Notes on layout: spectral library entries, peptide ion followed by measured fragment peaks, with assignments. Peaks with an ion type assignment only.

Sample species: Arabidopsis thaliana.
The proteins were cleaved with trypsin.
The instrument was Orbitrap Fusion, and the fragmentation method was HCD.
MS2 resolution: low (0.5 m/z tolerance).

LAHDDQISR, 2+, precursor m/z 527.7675
1. (245.16 4) y2-NH3
2. (262.16 5) y2
3. (322.17 17) b3
4. (435.69 100) y7²⁺
5. (471.12 55) y8²⁺
6. (503.28 12) y4
7. (504.23 4) y4 M+1
8. (518.86 18) precursor-H2O²⁺
9. (552.22 5) b5
10. (618.38 28) y5
11. (619.38 7) y5 M+1
12. (733.35 75) y6
13. (734.35 41) y6 M+1
14. (870.42 17) y7
15. (871.50 10) y7 M+1
16. (941.45 9) y8
Confidence: confident

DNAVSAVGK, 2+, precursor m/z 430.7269
1. (204.07 59) y2
2. (230.10 100) b2
3. (301.19 33) b3
4. (303.28 34) y3
5. (374.43 30) y4
6. (461.22 55) y5
7. (560.32 27) y6
8. (631.31 67) y7
Confidence: confident